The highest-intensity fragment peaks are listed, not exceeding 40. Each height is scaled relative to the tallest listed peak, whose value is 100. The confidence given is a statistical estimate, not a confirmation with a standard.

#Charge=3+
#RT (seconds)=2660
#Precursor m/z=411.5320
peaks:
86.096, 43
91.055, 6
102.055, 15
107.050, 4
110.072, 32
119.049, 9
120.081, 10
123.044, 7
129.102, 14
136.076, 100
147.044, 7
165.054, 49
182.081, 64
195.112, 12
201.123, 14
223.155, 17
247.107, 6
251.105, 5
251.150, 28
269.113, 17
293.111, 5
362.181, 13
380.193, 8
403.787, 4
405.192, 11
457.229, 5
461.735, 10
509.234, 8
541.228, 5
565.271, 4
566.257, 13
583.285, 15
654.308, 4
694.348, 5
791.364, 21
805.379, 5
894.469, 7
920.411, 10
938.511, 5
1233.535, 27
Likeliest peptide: HLEEGKDLEY (0.99)
Theoretical neutral mass: 1231.5721 Da
Error: +1.7 ppm
Explained intensity: 61%
Protein match: Unconventional myosin-Va (MYO5A, Q9Y4I1)
Protein's organism: Homo sapiens
Peak labels:
- 86.096: imm L/I
- 102.055: imm E
- 110.072: imm H
- 136.076: imm Y
- 182.081: y1
- 223.155: a2
- 251.150: b2
- 293.111: y2-H2O
- 362.181: b3-H2O
- 380.193: b3
- 405.192: b7++
- 461.735: b8++
- 509.234: b4
- 566.257: b5
- 694.348: b6
- 791.364: b7-H2O

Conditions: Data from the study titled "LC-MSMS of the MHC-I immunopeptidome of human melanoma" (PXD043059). In terms of species, the sample is from Homo sapiens. Conditions of this sample: extract: MHC class I immunoprecipitated peptides. Prep note: protease digestion skipped. Measured on orbitrap.